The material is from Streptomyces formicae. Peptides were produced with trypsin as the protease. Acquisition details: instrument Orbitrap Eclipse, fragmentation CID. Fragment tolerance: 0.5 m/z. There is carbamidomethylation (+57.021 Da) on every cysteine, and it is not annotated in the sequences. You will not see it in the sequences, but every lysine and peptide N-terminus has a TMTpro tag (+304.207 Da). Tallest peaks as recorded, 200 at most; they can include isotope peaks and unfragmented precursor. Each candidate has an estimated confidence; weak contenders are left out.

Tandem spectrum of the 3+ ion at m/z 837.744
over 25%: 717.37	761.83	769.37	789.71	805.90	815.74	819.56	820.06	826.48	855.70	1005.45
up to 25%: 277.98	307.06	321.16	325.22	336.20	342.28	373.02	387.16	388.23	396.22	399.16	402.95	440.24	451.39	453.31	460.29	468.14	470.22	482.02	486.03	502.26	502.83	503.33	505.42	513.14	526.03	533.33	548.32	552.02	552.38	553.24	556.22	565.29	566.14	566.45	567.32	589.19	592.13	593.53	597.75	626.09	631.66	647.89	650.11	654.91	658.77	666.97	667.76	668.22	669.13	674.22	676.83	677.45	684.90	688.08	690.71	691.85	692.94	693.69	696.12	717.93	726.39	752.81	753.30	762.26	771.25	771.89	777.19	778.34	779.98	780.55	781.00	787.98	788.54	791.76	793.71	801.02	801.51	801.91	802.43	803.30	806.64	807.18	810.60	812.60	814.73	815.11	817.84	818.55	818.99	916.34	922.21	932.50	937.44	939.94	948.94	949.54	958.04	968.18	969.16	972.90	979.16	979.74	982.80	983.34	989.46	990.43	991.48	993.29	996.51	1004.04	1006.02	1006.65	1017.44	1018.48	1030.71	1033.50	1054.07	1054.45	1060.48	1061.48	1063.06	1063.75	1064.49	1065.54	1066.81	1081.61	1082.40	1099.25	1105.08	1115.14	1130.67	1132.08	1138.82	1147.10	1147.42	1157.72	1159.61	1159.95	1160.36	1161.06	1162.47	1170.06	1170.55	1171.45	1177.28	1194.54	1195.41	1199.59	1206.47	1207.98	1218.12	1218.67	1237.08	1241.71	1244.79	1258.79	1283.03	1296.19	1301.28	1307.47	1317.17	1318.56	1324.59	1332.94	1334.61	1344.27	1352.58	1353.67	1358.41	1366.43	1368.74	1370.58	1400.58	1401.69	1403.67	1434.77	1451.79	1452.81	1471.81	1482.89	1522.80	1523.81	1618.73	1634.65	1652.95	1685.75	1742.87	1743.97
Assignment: TVTDESQEGTVAYGPGIDPDR (0.90)
Molecular formula: C100[13C]7H168N26[15N]2O41
Calculated mass: 2510.2097 Da
Share of listed intensity explained: 28%
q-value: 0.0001
Protein: L-fuco-beta-pyranose dehydrogenase (KY5_7377, A0A291QLS4)
Stretches of unproven order: T1-V2, T3-S6, G9-T10, P15-I17, P19-R21
Annotated peaks: 387.16 = y_3 +PDR; 502.26 = y_4 +D; 769.37 = y_7 +PGI; 826.48 = y_8 +G; 989.46 = y_9 +Y; 1060.48 = y_10 +A; 787.98 = y_15^2; 505.42 = b_2 +TV; 937.44 = b_6; 1065.54 = b_7 +Q; 1194.54 = b_8 +E; 676.83 = b_10^2 +GT; 1451.79 = b_11 +V; 726.39 = b_11^2; 1522.80 = b_12 +A; 761.83 = b_12^2; 1685.75 = b_13 +Y; 1005.45 = b_17^2; 667.76 = b_10-18^2; 717.37 = b_11-18^2; 752.81 = b_12-18^2; 996.51 = b_17-18^2; 388.23 = y_3 13C; 990.43 = y_9 13C; 1061.48 = y_10 13C; 1195.41 = b_8 13C; 1452.81 = b_11 13C; 1523.81 = b_12 13C